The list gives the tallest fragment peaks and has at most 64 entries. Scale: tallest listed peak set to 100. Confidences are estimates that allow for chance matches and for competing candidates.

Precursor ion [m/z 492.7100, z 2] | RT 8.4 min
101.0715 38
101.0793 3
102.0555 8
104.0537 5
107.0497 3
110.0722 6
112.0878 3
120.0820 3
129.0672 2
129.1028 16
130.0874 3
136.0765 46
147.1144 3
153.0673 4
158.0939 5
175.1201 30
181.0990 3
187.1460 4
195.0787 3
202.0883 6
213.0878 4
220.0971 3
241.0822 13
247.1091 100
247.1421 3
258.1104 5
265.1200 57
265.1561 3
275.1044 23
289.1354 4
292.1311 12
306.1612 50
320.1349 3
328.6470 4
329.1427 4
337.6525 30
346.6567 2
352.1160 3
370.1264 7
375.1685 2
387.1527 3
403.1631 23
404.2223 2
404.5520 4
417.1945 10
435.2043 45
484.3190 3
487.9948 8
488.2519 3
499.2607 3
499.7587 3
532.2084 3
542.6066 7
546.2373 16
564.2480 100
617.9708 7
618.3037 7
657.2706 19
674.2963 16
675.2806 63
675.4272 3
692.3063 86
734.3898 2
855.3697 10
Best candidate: EYQEEMR (almost certain)
Modifications: none
Chemical formula: C40H61N11O16S
Calculated mass: 983.4018 Da
Explained intensity: 71%
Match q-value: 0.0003
Protein: ATP synthase subunit b (atpF, A0A8S0X330)
Position in protein: 62-68
Organism: Acididesulfobacillus acetoxydans
Ion assignments: [(564.2480, "y4"), (692.3063, "y5"), (675.2806, "y5-NH3"), (265.1200, "a2"), (306.1612, "y2"), (136.0765, "immonium Y"), (435.2043, "y3"), (101.0715, "immonium Q"), (337.6525, "y5-H2O(2+)"), (175.1201, "y1"), (275.1044, "b2-H2O"), (403.1631, "b3-H2O"), (546.2373, "y4-H2O"), (674.2963, "y5-H2O"), (292.1311, "int YQ"), (417.1945, "y3-H2O"), (855.3697, "y6"), (102.0555, "a1"), (104.0537, "immonium M"), (158.0939, "y1-NH3"), (258.1104, "int QE"), (289.1354, "y2-NH3"), (112.0878, "immonium R-NH3"), (387.1527, "int QEE"), (532.2084, "b4-H2O"), (346.6567, "y5(2+)")]

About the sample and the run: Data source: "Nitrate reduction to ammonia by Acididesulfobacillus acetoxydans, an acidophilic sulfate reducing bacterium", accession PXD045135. The sample was taken from Acididesulfobacillus acetoxydans. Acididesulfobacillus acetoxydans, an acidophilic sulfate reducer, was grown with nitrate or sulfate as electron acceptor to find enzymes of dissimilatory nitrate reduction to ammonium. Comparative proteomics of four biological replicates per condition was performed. The sample: strain: DSM 29876; material: cells; medium: anoxic basal medium with glycerol and yeast extract; time: mid-exponential phase; treatment: nitrate as electron acceptor (20 mM nitrate). Digested with trypsin. Precursors were fragmented using HCD; instrument: Orbitrap Exploris 480.